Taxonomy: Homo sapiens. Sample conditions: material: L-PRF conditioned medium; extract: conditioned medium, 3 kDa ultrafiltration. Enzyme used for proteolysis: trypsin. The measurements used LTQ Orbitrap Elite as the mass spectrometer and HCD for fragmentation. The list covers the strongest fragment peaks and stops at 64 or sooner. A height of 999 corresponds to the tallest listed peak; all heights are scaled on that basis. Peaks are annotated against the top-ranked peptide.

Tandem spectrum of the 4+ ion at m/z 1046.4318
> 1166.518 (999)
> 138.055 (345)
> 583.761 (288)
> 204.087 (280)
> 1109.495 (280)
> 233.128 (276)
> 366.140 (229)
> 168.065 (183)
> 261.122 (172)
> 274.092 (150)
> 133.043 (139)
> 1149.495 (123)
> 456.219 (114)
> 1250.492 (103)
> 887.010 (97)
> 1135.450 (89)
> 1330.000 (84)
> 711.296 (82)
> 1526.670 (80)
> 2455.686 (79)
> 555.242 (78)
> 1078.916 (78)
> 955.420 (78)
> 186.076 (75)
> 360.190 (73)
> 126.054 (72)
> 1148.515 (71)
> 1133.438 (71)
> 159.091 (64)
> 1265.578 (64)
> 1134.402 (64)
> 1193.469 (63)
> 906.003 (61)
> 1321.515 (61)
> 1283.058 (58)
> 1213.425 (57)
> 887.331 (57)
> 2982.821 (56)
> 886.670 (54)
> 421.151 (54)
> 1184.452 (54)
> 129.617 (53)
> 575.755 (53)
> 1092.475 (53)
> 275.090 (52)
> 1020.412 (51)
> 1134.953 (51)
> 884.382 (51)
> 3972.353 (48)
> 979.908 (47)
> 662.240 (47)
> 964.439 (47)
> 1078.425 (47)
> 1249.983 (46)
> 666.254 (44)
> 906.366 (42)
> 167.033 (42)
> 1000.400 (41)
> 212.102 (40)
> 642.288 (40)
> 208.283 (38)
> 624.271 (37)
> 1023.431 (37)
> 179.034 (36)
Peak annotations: 133.043 imm(C(cam)); 360.190 internal-PYV; 421.151 internal-C(+57.02)PY; 456.219 y3; 583.761 y10^2; 624.271 y5-H2O; 642.288 y5; 662.240 b6; 884.382 y7; 955.420 y8; 1078.425 b19^2; 1134.953 b20^2; 1135.450 b20^2 iso1; 1148.515 y10-H2O; 1149.495 y10-NH3; 1166.518 y10; 1265.578 y11
ID: IGDTC(+57.02)DNNQDIDEDGHQNNLDNC(+57.02)PYVPNANQADH(+57.02)DK
Reliability: 35%
Not ruled out: something unlisted, probability 65%
Observed mass: 4181.698 Da